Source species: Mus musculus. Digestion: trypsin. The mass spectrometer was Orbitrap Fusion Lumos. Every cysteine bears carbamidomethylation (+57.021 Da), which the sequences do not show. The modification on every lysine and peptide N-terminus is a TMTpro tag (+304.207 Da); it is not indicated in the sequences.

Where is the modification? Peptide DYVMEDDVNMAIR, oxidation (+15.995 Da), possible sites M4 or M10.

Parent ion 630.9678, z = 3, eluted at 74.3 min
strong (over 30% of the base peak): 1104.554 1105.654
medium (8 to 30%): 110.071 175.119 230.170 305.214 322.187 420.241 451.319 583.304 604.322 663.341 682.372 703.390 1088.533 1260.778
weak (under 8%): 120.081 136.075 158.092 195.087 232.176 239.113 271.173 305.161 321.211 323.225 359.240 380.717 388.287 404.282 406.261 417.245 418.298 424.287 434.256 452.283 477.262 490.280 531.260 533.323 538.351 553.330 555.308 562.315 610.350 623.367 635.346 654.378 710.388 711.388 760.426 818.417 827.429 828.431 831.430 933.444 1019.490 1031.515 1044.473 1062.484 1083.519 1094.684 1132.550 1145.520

A modification at M4 accounts for y5 at 604.322, y6 at 703.390 and y7 at 818.417, whereas one at M10 does not. Assigned site M4: DYVM(+15.99)EDDVNMAIR.

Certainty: 99%
Fragment ions: 136.075 (Imm-Y) | 158.092 (y1-17) | 175.119 (y1) | 271.173 (y2-17) | 305.214 (intact tag) | 359.240 (y3) | 420.241 (b1) | 490.280 (y4) | 555.308 (a2) | 583.304 (b2) | 604.322 (y5) | 654.378 (a3) | 682.372 (b3) | 703.390 (y6) | 818.417 (y7) | 933.444 (y8) | 1044.473 (y9-18) | 1062.484 (y9) | 1145.520 (y10-64)